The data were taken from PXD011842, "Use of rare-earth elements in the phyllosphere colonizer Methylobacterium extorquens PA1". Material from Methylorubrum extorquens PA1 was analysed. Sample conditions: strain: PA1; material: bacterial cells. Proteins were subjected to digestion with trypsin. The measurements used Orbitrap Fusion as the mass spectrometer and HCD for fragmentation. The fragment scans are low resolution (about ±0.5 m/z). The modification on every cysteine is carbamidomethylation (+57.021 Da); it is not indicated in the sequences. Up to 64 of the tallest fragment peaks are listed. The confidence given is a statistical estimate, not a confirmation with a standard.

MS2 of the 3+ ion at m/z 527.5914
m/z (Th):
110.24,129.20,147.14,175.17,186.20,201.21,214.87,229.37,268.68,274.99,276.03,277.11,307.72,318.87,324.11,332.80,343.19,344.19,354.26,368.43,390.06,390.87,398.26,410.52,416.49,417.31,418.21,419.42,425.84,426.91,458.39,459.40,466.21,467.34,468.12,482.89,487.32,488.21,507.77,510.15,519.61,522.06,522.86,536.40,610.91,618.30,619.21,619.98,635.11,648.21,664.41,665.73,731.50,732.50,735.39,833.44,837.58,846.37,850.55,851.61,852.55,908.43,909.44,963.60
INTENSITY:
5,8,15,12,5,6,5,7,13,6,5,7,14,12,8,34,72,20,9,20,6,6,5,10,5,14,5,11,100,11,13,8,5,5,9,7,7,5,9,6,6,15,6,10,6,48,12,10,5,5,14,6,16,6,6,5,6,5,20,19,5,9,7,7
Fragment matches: 175.17 [y1]; 343.19 [y3]; 458.39 [y4]; 618.30 [y5]; 731.50 [y6]; 846.37 [y7]; 536.40 [b4]; 268.68 [b4++]; 664.41 [b5]; 332.80 [b5++]; 735.39 [b6]; 368.43 [b6++]; 850.55 [b7]; 425.84 [b7++]; 963.60 [b8]; 833.44 [b7-NH3]; 522.06 [precursor-H2O+++]; 619.21 [y5 M+1]; 732.50 [y6 M+1]
Suggested sequence: HRLEQADICDPAR (99%)
PTMs: only the fixed ones
Theoretical neutral mass: 1579.7525 Da
Mass error: -0.1 ppm
Intensity explained: 55%
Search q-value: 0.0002
Stretches of unproven order: H1-E4, P11-A12